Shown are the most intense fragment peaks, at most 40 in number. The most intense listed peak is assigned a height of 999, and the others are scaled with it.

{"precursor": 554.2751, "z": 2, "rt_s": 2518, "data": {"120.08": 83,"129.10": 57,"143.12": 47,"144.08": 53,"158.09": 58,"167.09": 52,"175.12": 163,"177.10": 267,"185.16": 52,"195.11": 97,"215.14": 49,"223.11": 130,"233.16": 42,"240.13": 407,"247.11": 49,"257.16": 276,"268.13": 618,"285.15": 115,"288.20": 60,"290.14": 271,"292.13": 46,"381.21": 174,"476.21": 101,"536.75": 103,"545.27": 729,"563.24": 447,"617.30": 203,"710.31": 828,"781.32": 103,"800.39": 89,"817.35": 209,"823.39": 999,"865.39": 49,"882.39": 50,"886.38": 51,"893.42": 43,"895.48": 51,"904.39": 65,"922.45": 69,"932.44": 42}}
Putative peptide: [Carbamidomethyl]-QVLFSADDR 0.60
Fragment matches: 120.08 F immonium; 158.09 a_1; 175.12 y_1; 257.16 a_2; 268.13 b_2-NH3; 285.15 b_2; 290.14 y_2; 381.21 b_3-NH3; 476.21 y_4; 545.27 precursor-H2O++; 563.24 y_5; 710.31 y_6; 800.39 b_7-H2O; 823.39 y_7; 922.45 y_8

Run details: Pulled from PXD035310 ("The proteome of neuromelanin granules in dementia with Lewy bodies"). The sample was taken from Homo sapiens. The protein sample was treated with trypsin for digestion. Instrument: Orbitrap Fusion Lumos; fragmentation: HCD.